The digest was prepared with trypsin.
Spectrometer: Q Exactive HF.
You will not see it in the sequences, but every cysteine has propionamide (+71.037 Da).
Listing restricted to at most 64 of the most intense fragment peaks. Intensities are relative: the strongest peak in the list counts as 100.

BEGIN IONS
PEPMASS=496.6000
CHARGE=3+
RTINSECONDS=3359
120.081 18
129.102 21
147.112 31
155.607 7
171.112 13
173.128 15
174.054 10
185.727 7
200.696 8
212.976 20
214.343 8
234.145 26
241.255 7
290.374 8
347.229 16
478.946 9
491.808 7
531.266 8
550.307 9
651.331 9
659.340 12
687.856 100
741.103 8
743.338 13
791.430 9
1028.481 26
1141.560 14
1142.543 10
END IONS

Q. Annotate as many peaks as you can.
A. 147.112: y1 +K | 234.145: y2 +S | 347.229: y3 +L | 550.307: y10^2+ | 659.340: y11^2+ +W[+31.9898] | 687.856: y12^2+ +G | 171.112: b2 +LG | 1141.560: b10 | 129.102: y1-H2O | 531.266: int. GW[+31.9898]VR

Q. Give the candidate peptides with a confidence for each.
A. LGW[+31.9898]VRPDLGDLSK, 0.90